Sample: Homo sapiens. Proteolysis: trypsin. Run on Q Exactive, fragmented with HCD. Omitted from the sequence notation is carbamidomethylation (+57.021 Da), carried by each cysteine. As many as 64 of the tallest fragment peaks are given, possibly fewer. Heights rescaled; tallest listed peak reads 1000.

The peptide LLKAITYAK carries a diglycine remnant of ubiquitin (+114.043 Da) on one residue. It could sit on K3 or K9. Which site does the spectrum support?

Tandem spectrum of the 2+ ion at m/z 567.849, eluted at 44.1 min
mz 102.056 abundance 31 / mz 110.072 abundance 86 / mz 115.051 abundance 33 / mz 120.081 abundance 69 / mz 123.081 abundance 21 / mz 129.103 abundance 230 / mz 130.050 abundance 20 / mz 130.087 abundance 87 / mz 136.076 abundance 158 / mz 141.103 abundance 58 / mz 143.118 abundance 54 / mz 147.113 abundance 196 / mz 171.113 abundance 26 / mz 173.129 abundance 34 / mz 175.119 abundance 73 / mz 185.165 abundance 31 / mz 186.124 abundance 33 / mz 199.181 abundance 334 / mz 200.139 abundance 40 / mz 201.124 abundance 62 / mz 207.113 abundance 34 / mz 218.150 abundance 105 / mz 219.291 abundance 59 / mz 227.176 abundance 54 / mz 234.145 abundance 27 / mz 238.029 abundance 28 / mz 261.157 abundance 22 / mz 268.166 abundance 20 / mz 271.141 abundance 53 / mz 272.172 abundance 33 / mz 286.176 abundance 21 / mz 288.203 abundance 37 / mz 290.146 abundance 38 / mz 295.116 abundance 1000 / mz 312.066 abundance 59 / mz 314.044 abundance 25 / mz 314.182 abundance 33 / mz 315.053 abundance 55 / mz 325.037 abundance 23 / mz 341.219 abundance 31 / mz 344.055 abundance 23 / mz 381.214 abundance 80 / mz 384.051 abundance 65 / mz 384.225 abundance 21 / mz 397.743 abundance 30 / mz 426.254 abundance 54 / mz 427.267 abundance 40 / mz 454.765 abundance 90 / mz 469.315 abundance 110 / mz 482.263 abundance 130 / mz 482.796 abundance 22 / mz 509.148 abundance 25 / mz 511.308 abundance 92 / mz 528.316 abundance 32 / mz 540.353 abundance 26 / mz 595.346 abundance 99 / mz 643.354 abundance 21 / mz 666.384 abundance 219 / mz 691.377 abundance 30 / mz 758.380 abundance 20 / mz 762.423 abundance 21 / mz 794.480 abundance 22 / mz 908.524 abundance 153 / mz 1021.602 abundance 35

With the modification at K3, the peptide reads LLK(+114.04)AITYAK. Ion evidence (y1 at 147.113, y4 at 482.263 and y6 at 666.384) fits K3, not K9.

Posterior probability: 99%
Annotation: 129.103 (y1-H2O); 130.087 (y1-NH3); 136.076 (imm Y); 147.113 (y1); 199.181 (a2); 200.139 (y2-H2O); 201.124 (y2-NH3); 218.150 (y2); 227.176 (b2); 268.166 (int(AIT-H2O)); 286.176 (int(AIT)); 314.182 (int(K(+114.04)A)); 381.214 (y3); 427.267 (int(LK(+114.04)A)); 454.765 (y7^2); 469.315 (b3); 482.263 (y4); 511.308 (y8^2); 528.316 (int(K(+114.04)AIT)); 540.353 (b4); 595.346 (y5); 666.384 (y6); 908.524 (y7); 1021.602 (y8)